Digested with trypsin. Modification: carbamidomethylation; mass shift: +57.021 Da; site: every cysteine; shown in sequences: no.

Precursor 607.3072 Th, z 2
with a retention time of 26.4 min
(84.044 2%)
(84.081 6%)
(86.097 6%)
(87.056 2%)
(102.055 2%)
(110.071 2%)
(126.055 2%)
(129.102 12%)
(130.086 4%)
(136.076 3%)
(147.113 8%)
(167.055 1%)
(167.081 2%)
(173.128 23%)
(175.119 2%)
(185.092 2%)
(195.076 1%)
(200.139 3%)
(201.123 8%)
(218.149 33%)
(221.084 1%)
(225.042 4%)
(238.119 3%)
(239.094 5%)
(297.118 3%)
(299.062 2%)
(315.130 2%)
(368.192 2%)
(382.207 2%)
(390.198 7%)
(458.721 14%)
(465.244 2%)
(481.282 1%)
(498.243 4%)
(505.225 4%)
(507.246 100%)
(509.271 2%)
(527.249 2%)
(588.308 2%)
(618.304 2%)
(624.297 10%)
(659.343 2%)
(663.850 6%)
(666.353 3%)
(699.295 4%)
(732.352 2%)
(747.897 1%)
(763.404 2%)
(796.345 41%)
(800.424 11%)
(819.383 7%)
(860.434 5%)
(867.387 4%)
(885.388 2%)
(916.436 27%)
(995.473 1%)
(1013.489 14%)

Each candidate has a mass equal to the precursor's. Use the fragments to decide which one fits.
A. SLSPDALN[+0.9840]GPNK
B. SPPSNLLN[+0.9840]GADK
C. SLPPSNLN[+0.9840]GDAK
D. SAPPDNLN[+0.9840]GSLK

C, that is, SLPPSNLN[+0.9840]GDAK. Looking at matched b and y ions, we get 4 for A, 5 for B, 12 for C and 2 for D.

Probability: 0.99
Ion assignments: y1 at 147.113, y2 at 218.149, y4 at 390.198, y5 at 505.225, y6 at 618.304, y7 at 732.352, y8 at 819.383, y9 at 916.436, y9²⁺ at 458.721, y10 at 1013.489, y10²⁺ at 507.246, b2 at 201.123, y1-H2O at 129.102, y1-NH3 at 130.086, y2-H2O at 200.139, y10-H2O at 995.473, y10-H2O²⁺ at 498.243, a2 at 173.128, internal-PS-H2O at 167.081, internal-PS at 185.092, internal-PPSNL at 509.271, internal-PPSNLN[+0.9840] at 624.297, imm(K-NH3) at 84.081, imm(L/I) at 86.097, imm(N) at 87.056